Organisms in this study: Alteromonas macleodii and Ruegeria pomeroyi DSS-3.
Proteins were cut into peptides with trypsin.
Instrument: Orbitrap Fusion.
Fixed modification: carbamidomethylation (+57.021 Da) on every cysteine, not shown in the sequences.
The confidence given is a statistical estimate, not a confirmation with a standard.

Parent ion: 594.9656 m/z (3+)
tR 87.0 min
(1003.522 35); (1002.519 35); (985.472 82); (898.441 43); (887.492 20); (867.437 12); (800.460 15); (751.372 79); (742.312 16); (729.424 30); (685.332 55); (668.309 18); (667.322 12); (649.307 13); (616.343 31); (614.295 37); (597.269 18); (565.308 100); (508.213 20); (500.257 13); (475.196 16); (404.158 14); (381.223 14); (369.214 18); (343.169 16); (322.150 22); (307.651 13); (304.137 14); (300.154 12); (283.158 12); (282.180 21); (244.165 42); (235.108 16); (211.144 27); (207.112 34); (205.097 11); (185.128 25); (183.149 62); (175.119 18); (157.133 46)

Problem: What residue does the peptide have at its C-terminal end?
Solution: Lysine (K).

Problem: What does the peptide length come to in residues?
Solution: It contains 17 residues.

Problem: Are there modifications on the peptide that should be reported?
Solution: No, none.

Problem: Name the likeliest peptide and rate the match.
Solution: {"PIASMNALSFGEPSHPK": "very strong, 99%"}

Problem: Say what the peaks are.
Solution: 565.308 y5 | 985.472 y9 | 751.372 y7 | 183.149 a2 | 685.332 b7 | 157.133 internal IA-CO | 898.441 y8 | 244.165 y2 | 614.295 b6 | 207.112 internal SF-CO | 211.144 b2 | 185.128 internal IA | 322.150 internal PSH | 282.180 b3 | 668.309 b7-NH3 | 597.269 b6-NH3 | 369.214 b4 | 235.108 internal SF | 404.158 internal ASMN | 381.223 y3 | 500.257 b5 | 867.437 b9-H2O | 283.158 y5²⁺ | 667.322 b7-H2O | 205.097 internal FG

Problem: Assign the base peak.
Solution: m/z: 565.308 | Ion: y5 | Description: the last 5 residues (PSHPK), charge 1+

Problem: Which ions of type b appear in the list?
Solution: b2, b3, b4, b5, b6 and b7.

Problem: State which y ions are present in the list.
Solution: y2, y3, y5, y7, y8 and y9.

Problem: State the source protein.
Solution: Phosphoribosylformylglycinamidine synthase subunit PurL (purL, Q5LS98, Ruegeria pomeroyi), residues 123 to 139.